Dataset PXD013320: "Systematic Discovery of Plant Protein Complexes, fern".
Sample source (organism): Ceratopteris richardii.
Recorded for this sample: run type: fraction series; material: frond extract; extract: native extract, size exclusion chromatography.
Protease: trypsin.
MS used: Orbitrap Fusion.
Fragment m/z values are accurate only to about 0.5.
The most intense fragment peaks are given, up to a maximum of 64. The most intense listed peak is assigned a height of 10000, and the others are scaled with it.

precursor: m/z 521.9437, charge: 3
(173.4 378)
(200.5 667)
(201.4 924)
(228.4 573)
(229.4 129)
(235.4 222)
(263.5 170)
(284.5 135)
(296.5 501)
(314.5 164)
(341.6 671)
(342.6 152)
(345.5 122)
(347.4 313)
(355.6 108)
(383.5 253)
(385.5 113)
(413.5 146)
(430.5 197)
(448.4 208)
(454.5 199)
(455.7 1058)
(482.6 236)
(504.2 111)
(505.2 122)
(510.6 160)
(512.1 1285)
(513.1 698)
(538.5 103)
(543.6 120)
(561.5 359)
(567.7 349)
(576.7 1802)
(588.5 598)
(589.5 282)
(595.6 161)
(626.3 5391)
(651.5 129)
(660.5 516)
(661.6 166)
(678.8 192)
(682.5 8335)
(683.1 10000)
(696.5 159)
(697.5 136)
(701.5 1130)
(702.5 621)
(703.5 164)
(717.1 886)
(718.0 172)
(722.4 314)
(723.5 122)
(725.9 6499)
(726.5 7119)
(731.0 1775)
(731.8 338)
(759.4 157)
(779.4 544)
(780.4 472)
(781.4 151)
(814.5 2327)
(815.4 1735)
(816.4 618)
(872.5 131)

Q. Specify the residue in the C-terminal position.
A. It is lysine (K).

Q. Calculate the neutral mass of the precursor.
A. Applying (m/z − 1.00728) × 3 yields 1562.809 Da.

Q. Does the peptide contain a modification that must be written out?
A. Negative.

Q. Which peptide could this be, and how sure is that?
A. ISLVEYHALNNYK (prob. 0.99)

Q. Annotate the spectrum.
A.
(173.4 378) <unassigned>
(200.5 667) <unassigned>
(201.4 924) <b2>
(228.4 573) <unassigned>
(229.4 129) <unassigned>
(235.4 222) <unassigned>
(263.5 170) <unassigned>
(284.5 135) <unassigned>
(296.5 501) <unassigned>
(314.5 164) <unassigned>
(341.6 671) <unassigned>
(342.6 152) <unassigned>
(345.5 122) <unassigned>
(347.4 313) <unassigned>
(355.6 108) <unassigned>
(383.5 253) <unassigned>
(385.5 113) <unassigned>
(413.5 146) <unassigned>
(430.5 197) <unassigned>
(448.4 208) <b8-18^2>
(454.5 199) <unassigned>
(455.7 1058) <y11^3>
(482.6 236) <unassigned>
(504.2 111) <unassigned>
(505.2 122) <unassigned>
(510.6 160) <unassigned>
(512.1 1285) <y8^2>
(513.1 698) <unassigned>
(538.5 103) <unassigned>
(543.6 120) <unassigned>
(561.5 359) <unassigned>
(567.7 349) <unassigned>
(576.7 1802) <y9^2>
(588.5 598) <unassigned>
(589.5 282) <unassigned>
(595.6 161) <unassigned>
(626.3 5391) <y10^2>
(651.5 129) <unassigned>
(660.5 516) <unassigned>
(661.6 166) <unassigned>
(678.8 192) <unassigned>
(682.5 8335) <y11^2>
(683.1 10000) <unassigned>
(696.5 159) <unassigned>
(697.5 136) <unassigned>
(701.5 1130) <unassigned>
(702.5 621) <unassigned>
(703.5 164) <unassigned>
(717.1 886) <y12-18^2>
(718.0 172) <unassigned>
(722.4 314) <y6>
(723.5 122) <y6 iso1>
(725.9 6499) <y12^2>
(726.5 7119) <unassigned>
(731.0 1775) <unassigned>
(731.8 338) <unassigned>
(759.4 157) <unassigned>
(779.4 544) <unassigned>
(780.4 472) <unassigned>
(781.4 151) <unassigned>
(814.5 2327) <a7>
(815.4 1735) <unassigned>
(816.4 618) <unassigned>
(872.5 131) <unassigned>

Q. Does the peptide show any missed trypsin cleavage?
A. Zero missed sites.

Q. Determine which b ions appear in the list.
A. b2.

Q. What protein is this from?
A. FAS1 domain-containing protein (KP509_28G027400, A0A8T2RCG1), residues 112 to 124.

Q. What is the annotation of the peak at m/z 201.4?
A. Ion: b2. m/z: 201.4. Corresponds to the first 2 residues (IS), charge 1+.